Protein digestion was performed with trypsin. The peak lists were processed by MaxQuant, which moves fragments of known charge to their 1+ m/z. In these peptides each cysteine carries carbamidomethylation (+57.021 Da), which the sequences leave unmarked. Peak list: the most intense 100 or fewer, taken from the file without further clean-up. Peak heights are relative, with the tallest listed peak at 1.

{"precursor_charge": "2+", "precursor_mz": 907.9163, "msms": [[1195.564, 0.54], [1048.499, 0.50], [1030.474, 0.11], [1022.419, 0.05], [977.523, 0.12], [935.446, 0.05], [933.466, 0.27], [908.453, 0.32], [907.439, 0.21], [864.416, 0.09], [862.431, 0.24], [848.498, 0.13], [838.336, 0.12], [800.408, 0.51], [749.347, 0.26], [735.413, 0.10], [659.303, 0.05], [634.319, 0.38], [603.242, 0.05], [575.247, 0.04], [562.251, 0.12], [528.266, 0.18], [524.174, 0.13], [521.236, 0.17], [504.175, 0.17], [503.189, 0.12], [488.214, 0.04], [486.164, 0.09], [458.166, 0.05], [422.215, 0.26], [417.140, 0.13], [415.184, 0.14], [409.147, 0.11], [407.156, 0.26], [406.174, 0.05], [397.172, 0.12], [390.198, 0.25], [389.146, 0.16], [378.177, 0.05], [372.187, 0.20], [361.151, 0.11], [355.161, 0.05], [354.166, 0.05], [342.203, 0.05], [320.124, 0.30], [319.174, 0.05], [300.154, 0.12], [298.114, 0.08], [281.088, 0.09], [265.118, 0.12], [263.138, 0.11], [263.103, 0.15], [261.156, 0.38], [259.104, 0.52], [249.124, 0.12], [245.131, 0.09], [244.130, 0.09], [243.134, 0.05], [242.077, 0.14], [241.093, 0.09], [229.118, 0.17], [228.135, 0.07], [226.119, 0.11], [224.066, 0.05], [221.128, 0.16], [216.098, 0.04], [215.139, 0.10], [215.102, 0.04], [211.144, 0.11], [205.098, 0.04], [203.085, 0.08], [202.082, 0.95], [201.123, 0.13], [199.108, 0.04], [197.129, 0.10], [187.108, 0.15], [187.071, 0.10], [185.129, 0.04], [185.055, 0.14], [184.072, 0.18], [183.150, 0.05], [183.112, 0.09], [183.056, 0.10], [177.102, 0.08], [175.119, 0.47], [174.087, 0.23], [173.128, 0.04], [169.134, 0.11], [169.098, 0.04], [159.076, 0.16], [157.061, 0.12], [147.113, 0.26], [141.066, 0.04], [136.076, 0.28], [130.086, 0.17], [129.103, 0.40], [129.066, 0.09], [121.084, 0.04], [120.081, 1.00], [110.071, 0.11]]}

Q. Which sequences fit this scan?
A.
1. NSGFDVFN(deam)ALDLMENK (almost certain, 99%)

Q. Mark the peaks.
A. 120.08 = F immonium, 121.08 = F immonium iso1, 129.10 = y1-H2O, 130.09 = y1-NH3, 147.11 = y1, 159.08 = internal-N(deam)A-CO, 174.09 = a2, 177.10 = internal-GF-CO, 184.07 = b2-H2O, 185.06 = b2-NH3, 185.13 = internal-AL, 187.07 = internal-N(deam)A, 187.11 = internal-DV-CO, 201.12 = internal-LD-CO, 202.08 = b2, 203.09 = b2 iso1, 205.10 = internal-GF, 215.10 = internal-DV, 229.12 = internal-LD, 241.09 = b3-H2O, 242.08 = b3-NH3, 244.13 = y2-NH3, 245.13 = internal-LM, 259.10 = b3, 261.16 = y2, 263.10 = internal-FD, 300.15 = internal-N(deam)AL, 320.12 = internal-GFD, 342.20 = internal-LDL, 372.19 = y3-H2O, 378.18 = a4, 389.15 = b4-NH3, 390.20 = y3, 406.17 = b4, 407.16 = internal-SGFD, 415.18 = internal-N(deam)ALD, 488.21 = internal-LMEN, 503.19 = b5-H2O, 504.18 = b5-NH3, 521.24 = y4, 603.24 = b6-NH3, 634.32 = y5, 749.35 = y6, 862.43 = y7, 933.47 = y8, 1030.47 = y9-H2O, 1048.50 = y9, 1195.56 = y10

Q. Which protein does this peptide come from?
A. Glycylpeptide N-tetradecanoyltransferase (LOC118279516, A0A2H1WVX7, Spodoptera frugiperda), residues 419 to 434.

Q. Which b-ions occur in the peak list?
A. b2, b3 and b4.

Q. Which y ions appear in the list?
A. y1, y2, y3, y4, y5, y6, y7, y8, y9 and y10.

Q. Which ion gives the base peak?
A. Peak at m/z 120.081, assigned F immonium: the immonium ion of phenylalanine.